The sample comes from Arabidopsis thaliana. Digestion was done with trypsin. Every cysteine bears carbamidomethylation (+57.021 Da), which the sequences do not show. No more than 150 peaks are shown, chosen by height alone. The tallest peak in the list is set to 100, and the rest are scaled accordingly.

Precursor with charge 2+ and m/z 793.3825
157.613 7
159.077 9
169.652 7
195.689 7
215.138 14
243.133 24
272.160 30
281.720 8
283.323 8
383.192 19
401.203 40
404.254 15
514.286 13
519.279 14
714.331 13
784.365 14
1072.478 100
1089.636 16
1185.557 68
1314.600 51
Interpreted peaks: y3 = 404.25, y4 = 519.28, y9 = 1072.48, y10 = 1185.56, y11 = 1314.60, b2 = 159.08, b3 = 272.16, b4 = 401.20, b5 = 514.29, b4-18 = 383.19, parent-18^2 = 784.37, internal-IE-28 = 215.14, internal-IE = 243.13
Best candidate: SAIELSTSDYDKEK (90%)
Modifications: none
Precursor mass error: -0.9 ppm
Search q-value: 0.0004
Measured neutral mass: 1584.750 Da
Order not fixed by the main ion series: S1-A2, S6-Y10, K12-K14